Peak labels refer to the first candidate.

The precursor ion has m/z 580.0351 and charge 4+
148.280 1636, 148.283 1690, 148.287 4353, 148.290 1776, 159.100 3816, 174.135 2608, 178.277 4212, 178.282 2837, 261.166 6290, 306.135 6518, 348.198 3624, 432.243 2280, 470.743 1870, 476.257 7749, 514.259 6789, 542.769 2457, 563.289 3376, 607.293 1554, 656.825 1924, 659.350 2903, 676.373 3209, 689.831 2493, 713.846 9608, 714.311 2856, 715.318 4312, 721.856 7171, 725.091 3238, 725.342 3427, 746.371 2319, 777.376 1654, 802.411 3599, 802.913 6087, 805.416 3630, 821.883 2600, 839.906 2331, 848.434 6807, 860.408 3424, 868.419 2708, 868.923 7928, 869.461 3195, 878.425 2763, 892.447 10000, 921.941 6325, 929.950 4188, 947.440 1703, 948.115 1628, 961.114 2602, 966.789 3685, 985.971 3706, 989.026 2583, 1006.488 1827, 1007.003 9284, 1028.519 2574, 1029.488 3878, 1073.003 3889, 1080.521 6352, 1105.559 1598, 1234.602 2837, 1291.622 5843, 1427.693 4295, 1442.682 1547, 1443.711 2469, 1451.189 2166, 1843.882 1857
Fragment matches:
159.100  z1
174.135  c1
261.166  c2
306.135  z2
348.198  c3
470.743  z8^2+
476.257  c5
514.259  z9^2+
542.769  z10^2+
563.289  c6
607.293  z11^2+
656.825  z12^2+
676.373  c7
689.831  c14^2+
713.846  z13^2+
714.311  z6
715.318  z6+H
746.371  c15^2+
802.913  c16^2+
805.416  c8
821.883  z15^2+
878.425  z16^2+
892.447  c9
921.941  z17^2+
985.971  z19^2+
1006.488  c10
1007.003  c20^2+
1028.519  z9+H
1029.488  z20^2+
1073.003  z21^2+
1080.521  c21^2+
1105.559  c11
1234.602  c12
1291.622  c13
1427.693  z13+H
1843.882  z17+H
Peptide call: RSSAGSLESNVEGSIISSPHM(ox)R, 99%
Protein match: IQ motif and Sec7 domain 1 (Iqsec1, E9PUA3); Location: 922-943; Organism: Mus musculus; Stretches of unproven order: A4-G5, S17-H20

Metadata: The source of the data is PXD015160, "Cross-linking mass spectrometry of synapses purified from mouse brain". Material from Mus musculus was analysed. Synaptosomes cross-linked with 1 mM DSSO, urea denaturation, DTT/iodoacetamide, Lys-C and trypsin digestion, C18 desalting, SCX fractionation; C18 reversed-phase LC, Orbitrap Fusion CID-MS2-MS3-ETD-MS2. Sample details: material: hippocampal synaptosomes; treatment: DSSO cross-linking. Enzymatic digestion was performed using trypsin. Mass spectrometer: LTQ Orbitrap. Fragmentation method: ETD.